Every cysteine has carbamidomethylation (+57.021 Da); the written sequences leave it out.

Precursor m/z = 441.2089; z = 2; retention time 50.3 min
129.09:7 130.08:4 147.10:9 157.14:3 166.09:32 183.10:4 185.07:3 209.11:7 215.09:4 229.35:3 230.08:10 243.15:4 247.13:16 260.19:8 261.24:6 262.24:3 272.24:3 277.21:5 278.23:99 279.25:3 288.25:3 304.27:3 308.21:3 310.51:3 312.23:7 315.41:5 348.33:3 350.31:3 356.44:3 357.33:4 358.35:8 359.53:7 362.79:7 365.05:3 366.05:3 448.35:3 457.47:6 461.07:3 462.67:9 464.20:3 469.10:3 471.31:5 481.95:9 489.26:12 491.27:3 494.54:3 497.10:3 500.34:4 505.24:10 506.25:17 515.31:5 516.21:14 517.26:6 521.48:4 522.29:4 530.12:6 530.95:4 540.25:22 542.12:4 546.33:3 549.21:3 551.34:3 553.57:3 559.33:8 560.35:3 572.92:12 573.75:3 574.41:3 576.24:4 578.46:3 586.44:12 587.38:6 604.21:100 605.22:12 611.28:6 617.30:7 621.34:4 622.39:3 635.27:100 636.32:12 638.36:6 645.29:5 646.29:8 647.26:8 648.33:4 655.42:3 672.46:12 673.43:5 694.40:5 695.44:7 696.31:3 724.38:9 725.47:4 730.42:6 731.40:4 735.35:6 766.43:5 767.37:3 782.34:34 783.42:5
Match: VM(ox)ELDMK
How sure: near certain, 99%
Modifications: oxidation on M2; Monoisotopic mass: 880.4034 Da; Mass error: -0.2 ppm; Cleavages seen: 6 of 6; Species: Bdellovibrio bacteriovorus; Measured neutral mass: 880.403 Da
Identified fragments: 147.10 [y1 +K]; 278.23 [y2 +M]; 506.25 [y4 +LD]; 635.27 [y5 +E]; 782.34 [y6 +M(ox)]; 247.13 [b2 +VM(ox)]; 489.26 [b4 +EL]; 604.21 [b5 +D]; 735.35 [b6 +M]; 129.09 [y1-H2O]; 260.19 [y2-H2O]; 617.30 [y5-H2O]; 230.08 [b2-NH3]; 605.22 [b5 isotope]; 636.32 [y5 isotope]; 783.42 [y6 isotope]

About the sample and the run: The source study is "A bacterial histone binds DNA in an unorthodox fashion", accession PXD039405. Experimental condition: organism: Bdellovibrio bacteriovorus; material: cells; extract: sucrose gradient top fraction (soluble cytosolic proteins); method: LTQ Orbitrap Velos, CID, 120 min stepped gradient. The proteins underwent trypsin digestion. Which fragmentation method? CID. Fragments were measured at unit resolution, so match them within 0.5 m/z.